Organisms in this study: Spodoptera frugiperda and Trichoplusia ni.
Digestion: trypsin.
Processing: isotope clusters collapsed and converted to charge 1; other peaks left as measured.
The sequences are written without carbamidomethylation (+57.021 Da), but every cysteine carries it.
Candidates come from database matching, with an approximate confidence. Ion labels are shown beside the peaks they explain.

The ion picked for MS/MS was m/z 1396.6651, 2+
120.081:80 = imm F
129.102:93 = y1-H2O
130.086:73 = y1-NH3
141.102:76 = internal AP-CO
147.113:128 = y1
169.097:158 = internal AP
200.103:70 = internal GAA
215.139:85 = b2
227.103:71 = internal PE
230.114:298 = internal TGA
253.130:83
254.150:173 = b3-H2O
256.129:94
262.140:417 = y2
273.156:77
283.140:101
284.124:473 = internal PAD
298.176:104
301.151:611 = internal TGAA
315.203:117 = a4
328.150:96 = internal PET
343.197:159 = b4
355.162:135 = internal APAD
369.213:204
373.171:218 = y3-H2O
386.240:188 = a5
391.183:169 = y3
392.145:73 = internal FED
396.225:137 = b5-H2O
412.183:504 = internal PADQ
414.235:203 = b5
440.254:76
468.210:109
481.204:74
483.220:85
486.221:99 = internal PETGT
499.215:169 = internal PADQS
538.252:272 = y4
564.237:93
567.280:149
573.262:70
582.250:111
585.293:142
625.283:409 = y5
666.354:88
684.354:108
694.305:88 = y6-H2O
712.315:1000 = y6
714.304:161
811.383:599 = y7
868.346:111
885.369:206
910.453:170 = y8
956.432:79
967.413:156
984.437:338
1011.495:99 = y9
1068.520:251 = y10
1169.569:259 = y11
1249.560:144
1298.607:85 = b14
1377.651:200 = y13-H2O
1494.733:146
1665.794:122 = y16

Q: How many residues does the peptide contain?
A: 28 residues long.

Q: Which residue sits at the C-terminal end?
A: Lysine, K.

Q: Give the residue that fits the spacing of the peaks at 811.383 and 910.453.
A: A difference of 99.070 is observed; it matches valine (V), residue mass 99.068.

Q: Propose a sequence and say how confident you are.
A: LTGAAPADQSTNGNVPETGTVVSSFEDK - very strong

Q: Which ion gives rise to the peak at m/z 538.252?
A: The annotation at m/z 538.252 is y4, which stands for the last 4 residues (FEDK), charge 1+.

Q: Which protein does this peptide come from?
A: Interferon-inducible double-stranded RNA-dependent protein kinase activator A homolog isoform X1 (LOC118269071, A0A0K0K6V6, Spodoptera frugiperda), residues 150 to 177 (not unique: other genes encoding it, 5).

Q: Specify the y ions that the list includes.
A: y1, y2, y3, y4, y5, y6, y7, y8, y9, y10, y11 and y16.